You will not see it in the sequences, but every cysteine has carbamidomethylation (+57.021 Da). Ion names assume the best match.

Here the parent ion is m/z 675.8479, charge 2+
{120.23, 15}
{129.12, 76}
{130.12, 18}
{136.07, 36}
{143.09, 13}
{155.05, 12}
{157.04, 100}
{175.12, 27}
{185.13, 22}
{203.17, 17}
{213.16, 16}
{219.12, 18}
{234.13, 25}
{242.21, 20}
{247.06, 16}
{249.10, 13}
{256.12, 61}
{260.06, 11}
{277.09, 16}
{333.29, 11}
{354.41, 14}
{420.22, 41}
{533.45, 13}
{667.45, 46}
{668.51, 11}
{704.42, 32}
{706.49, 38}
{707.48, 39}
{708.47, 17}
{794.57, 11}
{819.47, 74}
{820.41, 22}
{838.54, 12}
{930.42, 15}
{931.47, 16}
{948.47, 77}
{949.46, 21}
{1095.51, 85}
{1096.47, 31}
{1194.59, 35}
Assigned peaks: 234.13 [y2 +SK], 333.29 [y3 +V], 420.22 [y4 +S], 533.45 [y5 +I], 704.42 [y7 +GN], 819.47 [y8 +D], 948.47 [y9 +E], 1095.51 [y10 +F], 1194.59 [y11 +V], 157.04 [b1 +(carb)-I], 256.12 [b2 +V], 931.47 [b8], 930.42 [y9-H2O], 129.12 [a1], 820.41 [y8 iso1], 949.46 [y9 iso1], 1096.47 [y10 iso1]
Putative peptide: (carb)-IVFEDGNISVSK [strong]
Modified residues: carbamylation on the N-terminus; Precursor mass error: -1.1 ppm; Cleavages seen: 9 of 11; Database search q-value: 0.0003; Source protein: Dihydropyrimidinase-related protein 1 (Crmp1, P97427); Species: Mus musculus; Precursor neutral mass: 1349.681 Da

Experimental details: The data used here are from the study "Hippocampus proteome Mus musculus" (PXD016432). Derived from Mus musculus. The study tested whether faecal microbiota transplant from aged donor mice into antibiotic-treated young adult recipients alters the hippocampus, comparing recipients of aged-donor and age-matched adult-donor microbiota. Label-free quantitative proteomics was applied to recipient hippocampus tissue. Proteins were cut into peptides with trypsin. Fragmentation by HCD; spectra measured on Orbitrap Fusion ETD. Low-resolution MS/MS; allow 0.5 m/z on fragment masses.